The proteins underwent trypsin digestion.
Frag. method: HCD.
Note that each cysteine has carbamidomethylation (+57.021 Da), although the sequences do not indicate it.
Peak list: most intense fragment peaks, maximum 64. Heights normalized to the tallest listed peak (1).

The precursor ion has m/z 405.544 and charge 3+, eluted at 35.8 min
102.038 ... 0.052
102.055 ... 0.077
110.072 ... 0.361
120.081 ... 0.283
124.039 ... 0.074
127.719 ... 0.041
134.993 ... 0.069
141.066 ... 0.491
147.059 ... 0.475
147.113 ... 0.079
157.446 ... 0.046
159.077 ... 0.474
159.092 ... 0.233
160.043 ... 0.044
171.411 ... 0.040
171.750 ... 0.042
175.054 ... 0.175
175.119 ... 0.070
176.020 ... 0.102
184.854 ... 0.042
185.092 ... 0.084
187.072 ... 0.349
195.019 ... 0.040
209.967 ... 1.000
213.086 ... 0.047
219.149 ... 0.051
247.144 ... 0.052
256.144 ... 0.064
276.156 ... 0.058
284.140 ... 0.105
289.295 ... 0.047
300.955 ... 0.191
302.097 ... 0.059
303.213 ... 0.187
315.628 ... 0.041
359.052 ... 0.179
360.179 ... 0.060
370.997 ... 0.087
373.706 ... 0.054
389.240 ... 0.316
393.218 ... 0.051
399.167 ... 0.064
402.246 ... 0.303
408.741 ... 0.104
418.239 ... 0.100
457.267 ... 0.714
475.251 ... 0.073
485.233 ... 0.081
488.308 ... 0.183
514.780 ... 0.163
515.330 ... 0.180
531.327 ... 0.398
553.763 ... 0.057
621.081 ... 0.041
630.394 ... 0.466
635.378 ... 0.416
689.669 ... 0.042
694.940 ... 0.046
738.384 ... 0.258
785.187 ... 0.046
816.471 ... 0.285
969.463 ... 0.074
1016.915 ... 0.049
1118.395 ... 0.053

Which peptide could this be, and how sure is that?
{"GEDPWVLDRK": "99%"}

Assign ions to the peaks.
147.113,y1
303.213,y2
418.239,y3
531.327,y4
630.394,y5
816.471,y6
408.741,y6^2
457.267,y7^2
514.780,y8^2
187.072,b2
302.097,b3
159.077,a2
399.167,internal-DPW
102.055,E immonium
159.092,W immonium

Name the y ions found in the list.
y1, y2, y3, y4, y5, y6, y7 and y8.

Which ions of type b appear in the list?
b2 and b3.

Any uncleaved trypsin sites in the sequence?
Missed cleavages: 1; C-terminal to R9.